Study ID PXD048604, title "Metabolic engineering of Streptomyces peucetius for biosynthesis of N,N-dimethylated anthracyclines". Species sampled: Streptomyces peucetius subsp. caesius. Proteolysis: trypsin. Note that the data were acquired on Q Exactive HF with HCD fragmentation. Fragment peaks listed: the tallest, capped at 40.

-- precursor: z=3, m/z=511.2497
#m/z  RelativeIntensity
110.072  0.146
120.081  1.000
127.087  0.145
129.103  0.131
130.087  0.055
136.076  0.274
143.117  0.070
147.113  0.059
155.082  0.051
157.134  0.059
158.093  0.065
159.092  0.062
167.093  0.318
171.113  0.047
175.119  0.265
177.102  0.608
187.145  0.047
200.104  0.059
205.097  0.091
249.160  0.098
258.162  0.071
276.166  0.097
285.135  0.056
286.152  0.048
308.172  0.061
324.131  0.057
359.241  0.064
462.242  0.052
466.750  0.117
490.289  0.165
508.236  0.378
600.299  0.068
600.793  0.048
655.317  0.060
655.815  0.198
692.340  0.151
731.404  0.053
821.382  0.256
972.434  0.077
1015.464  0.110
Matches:
#1 GFQAIH(cam)ESDMALR - 0.90
Modifications: carbamidomethylation on H6 | Theoretical neutral mass: 1530.7249 Da | Share of listed intensity explained: 62% | Cleavages seen: 7 of 12 | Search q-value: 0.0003 | Protein: Glutamine synthetase (glnA, A0ABY6I4A8) | Neutral mass: 1530.727 Da | Order taken from the database: G1-F2, A4-I5, S8-M10, A11-L12
Annotation:
  110.072 immonium H
  120.081 immonium F
  158.093 y1-NH3
  175.119 y1
  177.102 a2
  200.104 int(QA)
  205.097 b2
  308.172 int(IH(cam))
  324.131 int(H(cam)E)
  359.241 y3
  508.236 y8^2
  600.299 y10^2
  655.317 y11-H2O^2
  655.815 y11-NH3^2
  692.340 y6
  821.382 y7
  1015.464 y8